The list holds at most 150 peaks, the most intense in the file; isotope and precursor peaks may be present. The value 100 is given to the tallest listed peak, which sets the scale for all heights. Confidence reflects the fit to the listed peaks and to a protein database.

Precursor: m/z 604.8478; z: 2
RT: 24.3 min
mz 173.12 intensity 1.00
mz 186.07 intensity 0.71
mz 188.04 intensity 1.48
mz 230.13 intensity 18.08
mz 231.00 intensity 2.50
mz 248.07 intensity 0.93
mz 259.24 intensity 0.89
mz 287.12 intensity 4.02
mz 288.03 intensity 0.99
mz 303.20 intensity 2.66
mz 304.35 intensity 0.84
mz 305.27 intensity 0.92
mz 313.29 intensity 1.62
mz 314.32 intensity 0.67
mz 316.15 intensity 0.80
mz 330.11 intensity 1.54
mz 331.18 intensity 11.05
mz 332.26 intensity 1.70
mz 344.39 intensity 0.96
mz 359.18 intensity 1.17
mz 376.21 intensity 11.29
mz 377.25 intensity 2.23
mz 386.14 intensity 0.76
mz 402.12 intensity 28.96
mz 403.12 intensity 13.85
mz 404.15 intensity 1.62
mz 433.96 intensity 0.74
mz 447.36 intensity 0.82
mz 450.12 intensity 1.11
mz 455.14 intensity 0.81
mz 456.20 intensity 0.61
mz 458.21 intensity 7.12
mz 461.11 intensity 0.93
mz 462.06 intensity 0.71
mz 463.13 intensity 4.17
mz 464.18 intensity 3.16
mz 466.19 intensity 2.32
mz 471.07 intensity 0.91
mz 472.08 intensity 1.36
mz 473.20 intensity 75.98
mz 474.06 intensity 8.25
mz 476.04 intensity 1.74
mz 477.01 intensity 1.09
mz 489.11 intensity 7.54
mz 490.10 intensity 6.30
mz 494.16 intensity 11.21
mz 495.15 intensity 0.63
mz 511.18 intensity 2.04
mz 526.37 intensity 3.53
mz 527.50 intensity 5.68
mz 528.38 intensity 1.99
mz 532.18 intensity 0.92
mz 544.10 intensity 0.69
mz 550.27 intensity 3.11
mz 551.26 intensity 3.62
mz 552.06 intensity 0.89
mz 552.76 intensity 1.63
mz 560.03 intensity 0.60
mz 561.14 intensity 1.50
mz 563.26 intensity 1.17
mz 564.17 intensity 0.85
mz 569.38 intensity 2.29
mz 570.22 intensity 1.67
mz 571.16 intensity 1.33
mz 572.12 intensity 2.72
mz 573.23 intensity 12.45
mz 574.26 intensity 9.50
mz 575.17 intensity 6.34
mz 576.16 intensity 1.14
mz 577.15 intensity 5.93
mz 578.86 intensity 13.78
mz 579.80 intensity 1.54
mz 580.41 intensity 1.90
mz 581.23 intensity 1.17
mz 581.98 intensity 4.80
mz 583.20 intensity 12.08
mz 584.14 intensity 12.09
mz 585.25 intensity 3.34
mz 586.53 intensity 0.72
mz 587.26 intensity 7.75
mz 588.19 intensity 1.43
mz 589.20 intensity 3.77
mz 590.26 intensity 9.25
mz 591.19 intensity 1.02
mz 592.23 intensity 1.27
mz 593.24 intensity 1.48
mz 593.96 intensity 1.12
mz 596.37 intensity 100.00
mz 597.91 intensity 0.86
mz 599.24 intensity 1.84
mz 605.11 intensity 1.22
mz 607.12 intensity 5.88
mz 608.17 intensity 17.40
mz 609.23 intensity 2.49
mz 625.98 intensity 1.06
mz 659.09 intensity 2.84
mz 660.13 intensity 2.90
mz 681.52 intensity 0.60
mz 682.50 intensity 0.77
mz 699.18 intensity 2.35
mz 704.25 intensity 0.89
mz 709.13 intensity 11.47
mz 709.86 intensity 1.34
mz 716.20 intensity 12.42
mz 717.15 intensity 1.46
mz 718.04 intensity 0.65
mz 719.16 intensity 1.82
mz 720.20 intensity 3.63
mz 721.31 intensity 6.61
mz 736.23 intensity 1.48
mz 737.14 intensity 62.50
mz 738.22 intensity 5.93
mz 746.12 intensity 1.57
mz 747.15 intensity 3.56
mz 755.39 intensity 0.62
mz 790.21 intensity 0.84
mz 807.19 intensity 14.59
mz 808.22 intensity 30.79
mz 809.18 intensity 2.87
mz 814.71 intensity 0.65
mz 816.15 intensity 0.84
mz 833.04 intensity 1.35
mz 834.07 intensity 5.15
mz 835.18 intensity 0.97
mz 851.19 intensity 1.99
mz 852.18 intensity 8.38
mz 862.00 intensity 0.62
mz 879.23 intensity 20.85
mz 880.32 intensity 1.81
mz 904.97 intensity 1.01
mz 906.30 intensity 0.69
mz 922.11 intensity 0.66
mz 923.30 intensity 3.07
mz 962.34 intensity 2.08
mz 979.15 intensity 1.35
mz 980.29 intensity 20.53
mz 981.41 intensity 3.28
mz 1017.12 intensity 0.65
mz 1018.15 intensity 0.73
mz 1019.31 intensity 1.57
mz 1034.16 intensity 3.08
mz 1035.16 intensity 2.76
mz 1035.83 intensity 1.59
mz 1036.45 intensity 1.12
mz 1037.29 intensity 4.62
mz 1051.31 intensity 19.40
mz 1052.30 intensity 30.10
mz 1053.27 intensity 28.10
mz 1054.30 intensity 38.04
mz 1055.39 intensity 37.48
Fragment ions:
- b1, 287.12
- y1, 376.21
- y1 iso1, 377.25
- b2, 402.12
- y2, 463.13
- b3, 489.11
- y3, 550.27
- b4-H2O, 584.14
- b4-H2O iso1, 585.25
- y4-H2O, 589.20
- y4-NH3, 590.26
- y4-NH3 iso1, 591.19
- y6, 807.19
Top hit: (+229.16)-GDSIGSSK(+229.16)
Reliability: confident, 99%
Alternatives: -
Mass error: -0.3 ppm | Intensity explained: 11% | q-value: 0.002 | Species: Mus musculus | Observed mass: 1207.681 Da

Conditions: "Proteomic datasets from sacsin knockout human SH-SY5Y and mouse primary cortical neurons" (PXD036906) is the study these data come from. The sample originates from Mus musculus. enzyme=trypsin. The experiment used CID for fragmentation. Fragment m/z values are accurate only to about 0.5.